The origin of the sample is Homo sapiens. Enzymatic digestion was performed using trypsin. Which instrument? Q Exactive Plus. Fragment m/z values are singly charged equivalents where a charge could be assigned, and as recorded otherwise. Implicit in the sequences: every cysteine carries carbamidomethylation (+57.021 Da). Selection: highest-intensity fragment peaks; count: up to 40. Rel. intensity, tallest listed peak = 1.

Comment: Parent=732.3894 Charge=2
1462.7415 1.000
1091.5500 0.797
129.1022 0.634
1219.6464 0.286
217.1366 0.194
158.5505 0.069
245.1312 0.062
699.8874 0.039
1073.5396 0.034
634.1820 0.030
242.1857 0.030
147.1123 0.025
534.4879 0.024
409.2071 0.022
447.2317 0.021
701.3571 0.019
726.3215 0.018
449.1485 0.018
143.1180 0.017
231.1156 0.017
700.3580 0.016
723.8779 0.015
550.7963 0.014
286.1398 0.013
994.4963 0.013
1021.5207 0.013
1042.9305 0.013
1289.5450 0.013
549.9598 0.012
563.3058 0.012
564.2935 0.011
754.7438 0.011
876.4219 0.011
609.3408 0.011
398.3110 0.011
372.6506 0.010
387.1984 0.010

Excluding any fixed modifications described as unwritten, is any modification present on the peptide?
No.

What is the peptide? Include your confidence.
MIKPFFHSLSEK, 99%

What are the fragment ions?
y9 = 1091.5500, y1-H2O = 129.1022, y10 = 1219.6464, a2 = 217.1366, b2 = 245.1312, y9-H2O = 1073.5396, internal IK = 242.1857, y1 = 147.1123, y6 = 700.3580, precursor-NH3^2 = 723.8779, y8 = 994.4963, y5 = 563.3058